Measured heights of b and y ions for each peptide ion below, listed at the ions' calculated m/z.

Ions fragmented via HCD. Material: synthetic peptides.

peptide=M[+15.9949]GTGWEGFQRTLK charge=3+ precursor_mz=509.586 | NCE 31
147.113 54 (y1)
205.064 54 (b2)
259.176 1 (y4++)
260.197 10 (y2)
306.112 6 (b3)
323.206 6 (y5++)
361.245 6 (y3)
363.133 1 (b4)
396.740 10 (y6++)
425.251 78 (y7++)
489.772 74 (y8++)
517.346 11 (y4)
549.213 3 (b5)
582.812 34 (y9++)
611.322 100 (y10++)
645.404 26 (y5)
661.846 43 (y11++)
690.357 67 (y12++)
792.473 12 (y6)
849.494 36 (y7)
978.537 19 (y8)
1221.637 3 (y10)

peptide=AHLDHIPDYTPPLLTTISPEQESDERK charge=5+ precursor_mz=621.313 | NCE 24
147.113 2 (y1)
209.103 6 (b2)
287.640 2 (b5++)
303.214 3 (y2)
317.661 1 (y5++)
322.187 1 (b3)
344.182 11 (b6++)
373.176 1 (y9+++)
388.521 2 (b10+++)
420.872 10 (b11+++)
432.257 5 (y3)
437.214 1 (b4)
446.212 2 (y7++)
450.222 3 (b8++)
453.223 6 (b12+++)
473.563 2 (y12+++)
490.917 3 (b13+++)
507.246 4 (y13+++)
528.612 3 (b14+++)
531.754 6 (b9++)
547.283 4 (y4)
559.260 44 (y9++)
562.295 5 (b15+++)
574.273 27 (b5)
582.278 61 (b10++)
602.776 70 (y10++)
630.804 22 (b11++)
634.315 6 (y5)
647.337 6 (y17+++)
659.318 54 (y11++)
679.330 25 (b12++)
687.357 31 (b6)
709.842 58 (y12++)
735.872 52 (b13++)
760.365 100 (y13++)
763.358 4 (y6)
792.414 9 (b14++)
816.907 37 (y14++)
842.938 1 (b15++)
873.449 5 (y15++)
891.417 4 (y7)
899.437 2 (b8)
921.976 3 (y16++)
970.502 3 (y17++)
1020.459 1 (y8)
1062.500 3 (b9)
1117.512 11 (y9)
1163.548 17 (b10)
1204.544 6 (y10)

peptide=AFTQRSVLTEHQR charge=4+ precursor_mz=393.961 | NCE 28
175.119 25 (y1)
219.113 14 (b2)
220.622 20 (y3++)
285.143 3 (y4++)
303.178 25 (y2)
335.667 17 (y5++)
375.876 4 (y9+++)
392.209 13 (y6++)
418.562 15 (y10+++)
440.236 53 (y3)
452.244 100 (y11+++)
501.267 33 (y12+++)
563.310 8 (y9++)
569.279 30 (y4)
627.339 17 (y10++)
670.327 61 (y5)
677.863 14 (y11++)
783.411 15 (y6)

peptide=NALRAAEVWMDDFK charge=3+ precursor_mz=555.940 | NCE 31
147.113 14 (y1)
186.087 11 (b2)
294.181 48 (y2)
299.171 4 (b3)
328.141 2 (y5++)
363.698 7 (b7++)
409.208 16 (y3)
421.181 7 (y6++)
455.272 3 (b4)
470.715 3 (y7++)
524.235 32 (y4)
597.347 9 (b6)
655.276 80 (y5)
726.389 100 (b7)
740.866 45 (y12++)
776.385 16 (y13++)
825.458 54 (b8)
841.355 75 (y6)
940.423 10 (y7)
1011.537 6 (b9)
1069.466 2 (y8)

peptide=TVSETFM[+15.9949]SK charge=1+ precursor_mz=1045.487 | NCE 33
147.113 6 (y1)
201.123 23 (b2)
234.145 29 (y2)
288.155 14 (b3)
381.180 100 (y3)
417.198 19 (b4)
518.246 28 (b5)
528.249 70 (y4)
629.296 94 (y5)
665.314 16 (b6)
758.339 18 (y6)
812.349 5 (b7)
845.371 51 (y7)

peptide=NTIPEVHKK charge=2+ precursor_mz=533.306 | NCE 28
147.113 4 (y1)
216.098 23 (b2)
275.208 2 (y2)
329.182 10 (b3)
369.219 7 (y6++)
412.267 2 (y3)
425.761 7 (y7++)
476.285 1 (y8++)
511.335 1 (y4)
640.378 1 (y5)
737.430 100 (y6)
850.515 13 (y7)
919.500 1 (b8)

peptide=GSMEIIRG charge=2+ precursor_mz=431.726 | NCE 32
145.061 7 (b2)
232.140 10 (y2)
345.224 26 (y3)
405.144 3 (b4)
458.309 69 (y4)
587.351 100 (y5)
718.392 32 (y6)

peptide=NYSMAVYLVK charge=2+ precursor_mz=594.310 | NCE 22
147.113 4 (y1)
246.181 3 (y2)
278.114 44 (b2)
359.265 2 (y3)
365.146 7 (b3)
522.329 8 (y4)
537.289 7 (y9++)
567.223 2 (b5)
621.397 7 (y5)
666.292 2 (b6)
692.434 18 (y6)
823.475 23 (y7)
910.507 100 (y8)
1041.507 1 (b9)
1073.570 2 (y9)